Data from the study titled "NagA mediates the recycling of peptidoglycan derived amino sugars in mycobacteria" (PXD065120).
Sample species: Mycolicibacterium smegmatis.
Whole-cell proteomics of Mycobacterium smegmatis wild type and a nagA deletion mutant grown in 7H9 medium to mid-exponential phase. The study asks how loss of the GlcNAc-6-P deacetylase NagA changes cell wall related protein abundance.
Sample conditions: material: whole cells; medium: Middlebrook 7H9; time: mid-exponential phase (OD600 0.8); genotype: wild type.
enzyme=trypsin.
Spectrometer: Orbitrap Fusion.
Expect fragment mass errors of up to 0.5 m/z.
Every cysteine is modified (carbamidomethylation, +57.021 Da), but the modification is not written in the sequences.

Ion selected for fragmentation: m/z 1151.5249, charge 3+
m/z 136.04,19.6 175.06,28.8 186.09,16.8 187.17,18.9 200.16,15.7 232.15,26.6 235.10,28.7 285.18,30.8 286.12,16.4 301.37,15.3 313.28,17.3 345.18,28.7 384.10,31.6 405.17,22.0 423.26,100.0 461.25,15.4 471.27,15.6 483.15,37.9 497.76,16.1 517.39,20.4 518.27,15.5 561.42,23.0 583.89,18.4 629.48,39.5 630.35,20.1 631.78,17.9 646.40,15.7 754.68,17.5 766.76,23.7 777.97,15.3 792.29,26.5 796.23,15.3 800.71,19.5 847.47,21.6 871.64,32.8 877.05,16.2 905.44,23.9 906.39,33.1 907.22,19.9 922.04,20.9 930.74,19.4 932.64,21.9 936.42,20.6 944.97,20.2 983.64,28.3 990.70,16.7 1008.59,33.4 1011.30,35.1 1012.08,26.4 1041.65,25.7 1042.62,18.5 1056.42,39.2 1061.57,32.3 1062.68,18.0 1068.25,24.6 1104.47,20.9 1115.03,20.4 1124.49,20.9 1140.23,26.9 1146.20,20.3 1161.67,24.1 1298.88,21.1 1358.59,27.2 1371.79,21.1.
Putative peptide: WVHPSQVASTQGTGM(ox)GGMTSM(ox)QTMYHGNLLGR (25%) / WVHPSQVASTQGTGM(ox)GGM(ox)TSMQTMYHGNLLGR (20%) / WVHPSQVASTQGTGMGGM(ox)TSM(ox)QTMYHGNLLGR (20%) / WVHPSQVASTQGTGMGGMTSM(ox)QTM(ox)YHGNLLGR (10%)
Peak assignments, taking the likeliest candidate:
m/z 136.04,19.6 [imm Y] 175.06,28.8 [y1] 186.09,16.8 [unassigned] 187.17,18.9 [unassigned] 200.16,15.7 [unassigned] 232.15,26.6 [y2] 235.10,28.7 [unassigned] 285.18,30.8 [unassigned] 286.12,16.4 [unassigned] 301.37,15.3 [unassigned] 313.28,17.3 [unassigned] 345.18,28.7 [y3] 384.10,31.6 [y7++] 405.17,22.0 [b3-H2O] 423.26,100.0 [b3] 461.25,15.4 [unassigned] 471.27,15.6 [unassigned] 483.15,37.9 [unassigned] 497.76,16.1 [unassigned] 517.39,20.4 [unassigned] 518.27,15.5 [unassigned] 561.42,23.0 [unassigned] 583.89,18.4 [unassigned] 629.48,39.5 [y6] 630.35,20.1 [y6 13C] 631.78,17.9 [unassigned] 646.40,15.7 [unassigned] 754.68,17.5 [unassigned] 766.76,23.7 [unassigned] 777.97,15.3 [unassigned] 792.29,26.5 [unassigned] 796.23,15.3 [unassigned] 800.71,19.5 [unassigned] 847.47,21.6 [unassigned] 871.64,32.8 [unassigned] 877.05,16.2 [unassigned] 905.44,23.9 [b8] 906.39,33.1 [unassigned] 907.22,19.9 [unassigned] 922.04,20.9 [unassigned] 930.74,19.4 [unassigned] 932.64,21.9 [unassigned] 936.42,20.6 [unassigned] 944.97,20.2 [unassigned] 983.64,28.3 [unassigned] 990.70,16.7 [unassigned] 1008.59,33.4 [y18++ or b20++] 1011.30,35.1 [unassigned] 1012.08,26.4 [unassigned] 1041.65,25.7 [unassigned] 1042.62,18.5 [unassigned] 1056.42,39.2 [y30+++] 1061.57,32.3 [unassigned] 1062.68,18.0 [unassigned] 1068.25,24.6 [unassigned] 1104.47,20.9 [unassigned] 1115.03,20.4 [unassigned] 1124.49,20.9 [unassigned] 1140.23,26.9 [unassigned] 1146.20,20.3 [unassigned] 1161.67,24.1 [y10] 1298.88,21.1 [unassigned] 1358.59,27.2 [unassigned] 1371.79,21.1 [unassigned].